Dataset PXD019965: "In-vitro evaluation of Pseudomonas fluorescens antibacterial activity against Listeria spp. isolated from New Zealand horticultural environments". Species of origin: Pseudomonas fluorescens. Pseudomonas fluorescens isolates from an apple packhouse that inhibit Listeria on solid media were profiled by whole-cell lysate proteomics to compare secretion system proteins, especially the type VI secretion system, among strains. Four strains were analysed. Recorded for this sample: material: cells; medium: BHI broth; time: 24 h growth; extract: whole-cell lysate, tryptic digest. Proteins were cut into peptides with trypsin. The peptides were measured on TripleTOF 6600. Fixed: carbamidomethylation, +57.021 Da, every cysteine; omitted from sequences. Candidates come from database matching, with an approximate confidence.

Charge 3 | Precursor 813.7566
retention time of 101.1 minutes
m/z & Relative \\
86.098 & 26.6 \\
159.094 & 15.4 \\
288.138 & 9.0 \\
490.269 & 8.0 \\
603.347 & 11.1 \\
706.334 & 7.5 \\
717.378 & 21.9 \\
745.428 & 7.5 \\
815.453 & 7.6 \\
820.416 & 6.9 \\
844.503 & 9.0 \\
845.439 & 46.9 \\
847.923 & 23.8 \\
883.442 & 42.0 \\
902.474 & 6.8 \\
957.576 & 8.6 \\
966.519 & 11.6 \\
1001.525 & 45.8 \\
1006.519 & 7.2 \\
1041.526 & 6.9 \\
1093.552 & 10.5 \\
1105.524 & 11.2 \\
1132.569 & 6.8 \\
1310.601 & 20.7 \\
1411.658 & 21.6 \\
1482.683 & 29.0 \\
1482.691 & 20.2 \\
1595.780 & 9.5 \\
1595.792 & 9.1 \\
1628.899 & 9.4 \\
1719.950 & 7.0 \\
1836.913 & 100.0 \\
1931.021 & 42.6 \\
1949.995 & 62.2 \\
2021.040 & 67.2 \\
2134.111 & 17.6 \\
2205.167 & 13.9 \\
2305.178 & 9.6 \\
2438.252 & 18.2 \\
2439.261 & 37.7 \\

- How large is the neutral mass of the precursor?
  The expression (m/z − 1.00728) × 3 evaluates to 2438.248 Da.

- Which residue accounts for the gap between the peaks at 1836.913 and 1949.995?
  The spacing comes out at 113.082. That corresponds to leucine or isoleucine (L/I), residue mass 113.084.

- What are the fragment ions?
  820.416 -> y7, 1006.519 -> y9 +SV, 1093.552 -> y10 +S, 1310.601 -> y12 +GC, 1411.658 -> y13 +T, 706.334 -> y13++, 1482.683 -> y14 +A, 1595.780 -> y15 +L, 847.923 -> y16++ +V, 883.442 -> y17++ +A, 1836.913 -> y18 +A, 1949.995 -> y19 +L, 2021.040 -> y20 +A, 2134.111 -> y21 +L, 2205.167 -> y22 +A, 490.269 -> b5, 603.347 -> b6 +L, 745.428 -> b8 +AA, 844.503 -> b9 +V, 957.576 -> b10 +L, 902.474 -> y8-NH3, 288.138 -> b3-H2O, 2439.261 -> prec, 86.098 -> L/I immonium

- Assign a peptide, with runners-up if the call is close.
  FSALALAAVLATGCSSVSKETEAR
Confidence: 0.99
Other possibilities: -
Looks chimeric with: LAFDASHKGPLPGLLMAPNWMGVGAGAEEIAK, 4+, precursor 812.92. Ions: 717.378 -> y7, 845.439 -> y9, 1001.525 -> y11, 1132.569 -> y12, 1931.021 -> b19, 2305.178 -> b22